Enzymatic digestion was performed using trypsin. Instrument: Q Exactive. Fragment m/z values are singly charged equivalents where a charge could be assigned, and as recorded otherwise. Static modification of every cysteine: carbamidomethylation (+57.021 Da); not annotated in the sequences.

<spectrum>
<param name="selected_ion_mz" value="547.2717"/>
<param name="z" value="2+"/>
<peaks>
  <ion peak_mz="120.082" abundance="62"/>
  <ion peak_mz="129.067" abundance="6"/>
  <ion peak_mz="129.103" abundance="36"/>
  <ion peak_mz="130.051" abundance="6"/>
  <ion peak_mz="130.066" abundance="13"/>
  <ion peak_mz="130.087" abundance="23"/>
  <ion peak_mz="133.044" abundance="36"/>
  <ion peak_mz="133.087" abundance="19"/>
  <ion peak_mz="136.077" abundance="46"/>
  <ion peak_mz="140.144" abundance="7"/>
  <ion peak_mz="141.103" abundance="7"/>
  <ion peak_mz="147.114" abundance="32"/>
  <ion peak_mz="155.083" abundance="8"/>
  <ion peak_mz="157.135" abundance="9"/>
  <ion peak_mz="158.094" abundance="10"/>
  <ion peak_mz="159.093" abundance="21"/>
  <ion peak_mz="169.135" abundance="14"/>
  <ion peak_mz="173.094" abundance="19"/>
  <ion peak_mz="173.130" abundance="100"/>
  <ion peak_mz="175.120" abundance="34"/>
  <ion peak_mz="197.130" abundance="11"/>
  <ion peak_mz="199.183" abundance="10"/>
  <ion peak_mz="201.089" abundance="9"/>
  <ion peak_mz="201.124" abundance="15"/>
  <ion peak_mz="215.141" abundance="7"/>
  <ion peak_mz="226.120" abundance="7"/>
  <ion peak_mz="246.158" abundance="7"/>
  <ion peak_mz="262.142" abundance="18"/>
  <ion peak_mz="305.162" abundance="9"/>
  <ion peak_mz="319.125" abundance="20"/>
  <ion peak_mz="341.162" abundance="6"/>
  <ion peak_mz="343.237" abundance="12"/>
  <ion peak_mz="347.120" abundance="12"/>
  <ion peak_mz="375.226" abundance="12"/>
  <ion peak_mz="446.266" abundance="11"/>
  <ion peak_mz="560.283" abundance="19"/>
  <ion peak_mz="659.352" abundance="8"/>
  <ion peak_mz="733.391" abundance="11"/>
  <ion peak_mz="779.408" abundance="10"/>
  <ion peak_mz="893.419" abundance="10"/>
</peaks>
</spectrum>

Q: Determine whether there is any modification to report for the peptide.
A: No, nothing to report.

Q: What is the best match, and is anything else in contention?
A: SLCWTALDK - 99%

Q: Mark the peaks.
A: 129.103 y1-H2O, 130.087 y1-NH3, 133.044 immonium C(cam), 147.114 y1, 159.093 immonium W, 173.130 a2, 201.124 b2, 262.142 y2, 375.226 y3, 446.266 y4, 733.391 y6, 893.419 y7